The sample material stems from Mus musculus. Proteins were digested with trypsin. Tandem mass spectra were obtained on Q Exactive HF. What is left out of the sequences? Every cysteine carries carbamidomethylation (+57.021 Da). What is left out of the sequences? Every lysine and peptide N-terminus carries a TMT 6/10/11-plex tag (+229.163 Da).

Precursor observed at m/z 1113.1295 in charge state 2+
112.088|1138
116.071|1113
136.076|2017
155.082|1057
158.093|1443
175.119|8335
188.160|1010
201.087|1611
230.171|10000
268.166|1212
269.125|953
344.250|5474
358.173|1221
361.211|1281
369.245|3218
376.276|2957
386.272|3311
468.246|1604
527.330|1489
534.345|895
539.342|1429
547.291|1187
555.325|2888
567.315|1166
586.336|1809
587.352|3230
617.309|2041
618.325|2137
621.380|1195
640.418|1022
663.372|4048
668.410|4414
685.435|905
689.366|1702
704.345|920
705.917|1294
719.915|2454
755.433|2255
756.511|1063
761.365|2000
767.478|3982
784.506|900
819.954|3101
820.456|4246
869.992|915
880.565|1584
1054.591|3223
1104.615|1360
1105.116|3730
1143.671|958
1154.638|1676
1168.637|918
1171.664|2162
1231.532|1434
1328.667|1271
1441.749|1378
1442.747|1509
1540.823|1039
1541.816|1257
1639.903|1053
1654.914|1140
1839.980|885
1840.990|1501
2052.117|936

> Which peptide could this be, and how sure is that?
RWLVLCNPGLAEVIAER
How sure: confident
Alternatives: nothing close

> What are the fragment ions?
112.088 -> R-NH3 immonium, 155.082 -> internal PG, 158.093 -> y1-NH3, 175.119 -> y1, 201.087 -> internal AE, 230.171 -> intact tag, 268.166 -> internal PGL, 269.125 -> internal NPG, 358.173 -> y3-NH3, 386.272 -> b1, 468.246 -> internal PGLAE, 555.325 -> b2-NH3, 567.315 -> internal PGLAEV, 587.352 -> y5, 663.372 -> b9 2+, 668.410 -> b3-NH3, 685.435 -> b3, 719.915 -> b10 2+, 755.433 -> b11 2+, 756.511 -> a4, 767.478 -> b4-NH3, 784.506 -> b4, 819.954 -> b12 2+, 820.456 -> b12 2+ isotope, 880.565 -> b5-NH3, 1054.591 -> y10, 1104.615 -> precursor-NH3 2+, 1143.671 -> a7, 1154.638 -> b7-NH3, 1168.637 -> y11, 1171.664 -> b7, 1328.667 -> y12, 1441.749 -> y13, 1442.747 -> y13 isotope, 1540.823 -> y14, 1541.816 -> y14 isotope, 1839.980 -> y16, 1840.990 -> y16 isotope

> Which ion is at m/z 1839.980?
The peak at m/z 1839.980 comes from y16, that is, the last 16 residues (WLVLCNPGLAEVIAER), charge 1+.

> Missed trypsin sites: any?
Missed sites: 1, after R1.

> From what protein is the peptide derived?
Glycogen phosphorylase, muscle form (Pygm, Q9WUB3), residues 491 to 507.